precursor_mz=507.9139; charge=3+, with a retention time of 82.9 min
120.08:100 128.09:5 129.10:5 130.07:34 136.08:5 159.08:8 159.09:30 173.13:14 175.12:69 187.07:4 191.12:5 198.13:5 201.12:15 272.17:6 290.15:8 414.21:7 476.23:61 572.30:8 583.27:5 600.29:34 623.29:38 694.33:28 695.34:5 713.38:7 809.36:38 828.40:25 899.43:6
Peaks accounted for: {"175.12": "y1 +R", "290.15": "y2 +D", "476.23": "y3 +W", "623.29": "y4 +F", "694.33": "y5 +A", "809.36": "y6 +D", "414.21": "b3 +QRE", "600.29": "b4 +W", "713.38": "b5 +L", "828.40": "b6 +D", "899.43": "b7 +A", "583.27": "b4-NH3", "572.30": "a4", "159.08": "int DA-CO", "187.07": "int DA", "120.08": "imm(F)", "159.09": "imm(W)"}
Proposed peptides: {"QREWLDAFWDR": 0.99}
Mods: none | Monoisotopic mass: 1520.7161 Da | Share of listed intensity explained: 83% | Backbone bonds with an ion: 8 of 10 | Order taken from the database: Q1-E3

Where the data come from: Species sampled: Microbacterium sp. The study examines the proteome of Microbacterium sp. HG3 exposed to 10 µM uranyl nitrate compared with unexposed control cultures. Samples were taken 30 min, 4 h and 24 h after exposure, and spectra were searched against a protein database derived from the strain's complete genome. Recorded for this sample: strain: HG3. The peptides come from proteins digested with trypsin. The instrument used was Q Exactive HF.